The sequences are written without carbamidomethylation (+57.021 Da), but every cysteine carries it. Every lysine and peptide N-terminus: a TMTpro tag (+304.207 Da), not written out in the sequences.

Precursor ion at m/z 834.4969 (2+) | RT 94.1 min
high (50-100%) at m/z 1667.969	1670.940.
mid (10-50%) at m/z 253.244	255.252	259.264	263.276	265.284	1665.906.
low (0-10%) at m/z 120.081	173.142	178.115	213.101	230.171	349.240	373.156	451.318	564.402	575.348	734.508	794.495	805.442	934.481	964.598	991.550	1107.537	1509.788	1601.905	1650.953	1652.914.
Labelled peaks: 451.318 (y1 +K); 564.402 (y2 +L); 734.508 (y4 +GL); 964.598 (y6 +TE); 575.348 (b3 +AAQ); 805.442 (b5 +ET); 934.481 (b6 +E); 1667.969 (precursor)
Proposed peptide: AAQETEGLLK (90%)
Calculated mass: 1666.9751 Da | Mass error: +2.5 ppm | Explained intensity: 26% | Cleavages seen: 6 of 9 | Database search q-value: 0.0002 | Residues whose order the peaks leave open: A1-Q3, G7-L8

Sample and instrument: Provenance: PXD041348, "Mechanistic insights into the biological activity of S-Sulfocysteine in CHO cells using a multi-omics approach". The sample was obtained from Cricetulus griseus. Conditions of this sample: run type: fraction series; strain: CHO-K1 GS; material: cells; extract: tryptic peptides, high pH reversed-phase fraction; fraction: fraction 2. enzyme=trypsin. Spectra were acquired on timsTOF Pro.